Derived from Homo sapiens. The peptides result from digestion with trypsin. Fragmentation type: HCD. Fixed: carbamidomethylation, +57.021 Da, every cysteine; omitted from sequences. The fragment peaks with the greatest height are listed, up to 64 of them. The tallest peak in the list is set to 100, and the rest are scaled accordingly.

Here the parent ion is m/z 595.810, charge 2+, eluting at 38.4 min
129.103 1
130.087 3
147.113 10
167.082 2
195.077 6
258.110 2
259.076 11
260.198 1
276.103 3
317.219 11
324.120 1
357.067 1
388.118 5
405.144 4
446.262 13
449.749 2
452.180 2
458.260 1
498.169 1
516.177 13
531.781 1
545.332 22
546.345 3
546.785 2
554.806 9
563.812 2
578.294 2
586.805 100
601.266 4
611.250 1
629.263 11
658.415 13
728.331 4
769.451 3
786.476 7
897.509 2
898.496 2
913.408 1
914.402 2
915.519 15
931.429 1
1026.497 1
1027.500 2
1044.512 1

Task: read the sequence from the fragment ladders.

Precursor record: m/z 595.810 | charge 2+ | neutral mass 1189.605 Da.

We read the y series from the C-terminus, starting from water plus a proton (19.018):
y1 147.113: +128.095 = K
y2 260.198: +113.085 = L/I
y3 317.219: +57.021 = G
y4 446.262: +129.043 = E
y5 545.332: +99.070 = V
y6 658.415: +113.083 = L/I
y7 786.476: +128.061 = Q
y8 915.519: +129.043 = E
MH+ - last y ion: 275.09 = possibly M(+15.99) + Q (order not shown)

The b series goes from the N-terminus, and its starting value is a proton (1.007):
b2 276.103: +275.096 = possibly M(+15.99) + Q (order not shown)
b3 405.144: +129.041 = E
b? 931.429: +526.285 = a gap (residues unknown)
b? 1044.512: +113.083 = L/I
How far from the last b ion to MH+ minus water? 128.09 = K

Result: <gap 275.096>EQLVEGLK, incomplete where a mass is shown. Any L could be I.

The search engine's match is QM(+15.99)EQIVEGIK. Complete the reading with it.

275.096 = QM(+15.99) (calculated 275.094)
Calculated mass 1189.601 Da; observed 1189.605 Da.

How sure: high
Matched peaks:
129.10: y1-18
130.09: y1-17
147.11: y1
258.11: internal EQ
259.08: b2-17
260.20: y2
276.10: b2
317.22: y3
388.12: b3-17
405.14: b3
446.26: y4
449.75: y8-17(2+)
458.26: y8(2+)
516.18: b4-17
531.78: y9(2+)
545.33: y5
563.81: precursor-64(2+)
586.81: precursor-18(2+)
629.26: b5-17
658.42: y6
728.33: b6-17
769.45: y7-17
786.48: y7
897.51: y8-18
898.50: y8-17
913.41: b8-18
914.40: b8-17
915.52: y8
931.43: b8
1026.50: b9-18
1044.51: b9